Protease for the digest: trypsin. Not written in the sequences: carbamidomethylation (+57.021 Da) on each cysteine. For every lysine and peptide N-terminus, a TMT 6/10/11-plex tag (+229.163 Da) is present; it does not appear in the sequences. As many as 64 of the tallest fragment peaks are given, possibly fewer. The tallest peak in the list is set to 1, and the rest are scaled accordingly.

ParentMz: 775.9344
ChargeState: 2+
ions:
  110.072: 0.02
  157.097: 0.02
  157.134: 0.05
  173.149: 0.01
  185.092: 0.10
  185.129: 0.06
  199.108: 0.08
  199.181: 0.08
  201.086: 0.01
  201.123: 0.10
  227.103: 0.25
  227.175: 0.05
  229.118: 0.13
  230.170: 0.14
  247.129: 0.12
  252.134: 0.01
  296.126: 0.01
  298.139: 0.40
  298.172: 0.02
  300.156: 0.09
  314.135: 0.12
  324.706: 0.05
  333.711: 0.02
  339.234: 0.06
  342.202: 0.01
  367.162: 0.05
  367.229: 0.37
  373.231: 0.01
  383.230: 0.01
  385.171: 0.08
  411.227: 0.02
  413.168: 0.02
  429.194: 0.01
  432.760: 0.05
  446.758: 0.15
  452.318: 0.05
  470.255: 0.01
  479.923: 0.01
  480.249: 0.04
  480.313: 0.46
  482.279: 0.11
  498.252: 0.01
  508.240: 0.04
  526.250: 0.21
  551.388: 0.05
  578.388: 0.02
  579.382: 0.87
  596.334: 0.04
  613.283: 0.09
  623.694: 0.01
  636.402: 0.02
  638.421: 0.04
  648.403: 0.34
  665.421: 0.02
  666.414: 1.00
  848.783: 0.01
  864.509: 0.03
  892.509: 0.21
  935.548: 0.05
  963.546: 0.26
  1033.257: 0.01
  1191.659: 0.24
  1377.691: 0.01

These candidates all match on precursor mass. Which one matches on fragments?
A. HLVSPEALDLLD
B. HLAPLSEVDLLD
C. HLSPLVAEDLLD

Pick A, HLVSPEALDLLD.

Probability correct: 0.99
Annotation: [(666.414, "b(4)"), (579.382, "b(3)"), (480.313, "b(2)"), (298.139, "int PEA"), (367.229, "b(1)"), (648.403, "b(4)-18"), (963.546, "b(7)"), (227.103, "int PE"), (1191.659, "b(9)"), (526.250, "int PEALD"), (892.509, "b(6)"), (446.758, "b(6)^2+"), (230.170, "whole tag"), (229.118, "y(2)-18"), (247.129, "y(2)"), (314.135, "int SPE"), (482.279, "b(7)^2+"), (185.092, "int SP"), (300.156, "int ALD"), (385.171, "int SPEA"), (199.108, "int PE-28"), (199.181, "int LL-28"), (339.234, "a(1)"), (185.129, "int AL"), (227.175, "int LL"), (452.318, "a(2)"), (157.134, "int AL-28"), (551.388, "a(3)"), (935.548, "a(7)"), (596.334, "b(9)^2+"), (638.421, "a(4)"), (864.509, "a(6)"), (110.072, "imm H"), (411.227, "int PEAL"), (157.097, "int SP-28"), (342.202, "y(3)-18"), (296.126, "int SPE-18"), (201.086, "int EA")]